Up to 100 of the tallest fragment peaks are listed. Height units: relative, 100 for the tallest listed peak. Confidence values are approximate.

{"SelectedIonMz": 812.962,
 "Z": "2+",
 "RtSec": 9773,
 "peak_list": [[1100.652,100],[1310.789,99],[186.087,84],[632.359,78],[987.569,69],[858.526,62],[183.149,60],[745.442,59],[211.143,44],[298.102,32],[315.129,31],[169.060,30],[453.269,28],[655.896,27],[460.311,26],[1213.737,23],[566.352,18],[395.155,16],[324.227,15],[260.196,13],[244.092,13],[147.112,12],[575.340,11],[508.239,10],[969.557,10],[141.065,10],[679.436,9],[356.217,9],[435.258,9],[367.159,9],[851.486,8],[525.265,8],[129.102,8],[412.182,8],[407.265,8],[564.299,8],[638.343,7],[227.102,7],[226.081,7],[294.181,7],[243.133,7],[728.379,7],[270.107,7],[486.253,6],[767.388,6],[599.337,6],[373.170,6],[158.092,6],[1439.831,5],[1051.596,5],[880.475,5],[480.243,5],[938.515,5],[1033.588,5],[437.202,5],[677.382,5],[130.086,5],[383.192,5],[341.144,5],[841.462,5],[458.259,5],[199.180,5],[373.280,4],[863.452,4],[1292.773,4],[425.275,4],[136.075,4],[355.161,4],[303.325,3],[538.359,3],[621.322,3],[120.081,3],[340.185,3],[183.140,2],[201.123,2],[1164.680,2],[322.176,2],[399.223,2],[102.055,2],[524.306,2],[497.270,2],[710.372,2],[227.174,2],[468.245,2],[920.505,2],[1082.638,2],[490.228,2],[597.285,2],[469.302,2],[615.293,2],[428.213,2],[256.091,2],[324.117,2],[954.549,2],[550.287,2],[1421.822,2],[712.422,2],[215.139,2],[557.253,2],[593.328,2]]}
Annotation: [(147.112, "y1 +K"), (260.196, "y2 +L"), (373.280, "y3 +L"), (460.311, "y4 +S"), (575.340, "y5 +D"), (632.359, "y6 +G"), (745.442, "y7 +L"), (858.526, "y8 +L"), (987.569, "y9 +E"), (1100.652, "y10 +L"), (1213.737, "y11 +I"), (1310.789, "y12 +P"), (655.896, "y12++"), (1439.831, "y13 +E"), (186.087, "b2 +AN"), (315.129, "b3 +E"), (412.182, "b4 +P"), (525.265, "b5 +I"), (638.343, "b6 +L"), (767.388, "b7 +E"), (880.475, "b8 +L"), (129.102, "y1-H2O"), (130.086, "y1-NH3"), (969.557, "y9-H2O"), (1082.638, "y10-H2O"), (1292.773, "y12-H2O"), (1421.822, "y13-H2O"), (169.060, "b2-NH3"), (298.102, "b3-NH3"), (395.155, "b4-NH3"), (508.239, "b5-NH3"), (621.322, "b6-NH3"), (863.452, "b8-NH3"), (158.092, "a2"), (497.270, "a5"), (183.149, "int(PI-CO)"), (199.180, "int(IL-CO)"), (201.123, "int(SL)"), (211.143, "int(PI)"), (215.139, "int(LE-CO)"), (226.081, "int(NE-H2O)"), (227.102, "int(EP)"), (227.174, "int(IL)"), (243.133, "int(LE)"), (244.092, "int(NE)"), (322.176, "int(EPI-H2O)"), (324.227, "int(PIL)"), (340.185, "int(EPI)"), (341.144, "int(NEP)"), (356.217, "int(ILE)"), (373.170, "int(LGDS)"), (399.223, "int(LLGD)"), (453.269, "int(EPIL)"), (469.302, "int(ILEL)"), (566.352, "int(PILEL)"), (679.436, "int(PILELL)"), (102.055, "immonium E")]
Peptide matches:
1) ANEPILELLGDSLLK [0.99]
Mods: none
Molecular formula: C73H125N17O24
Explained intensity: 86%
Cleavages seen: 13 of 14
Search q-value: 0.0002
Neutral mass: 1623.909 Da

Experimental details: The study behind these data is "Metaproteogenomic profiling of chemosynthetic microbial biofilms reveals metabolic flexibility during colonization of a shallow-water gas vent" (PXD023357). The digesting enzyme was trypsin.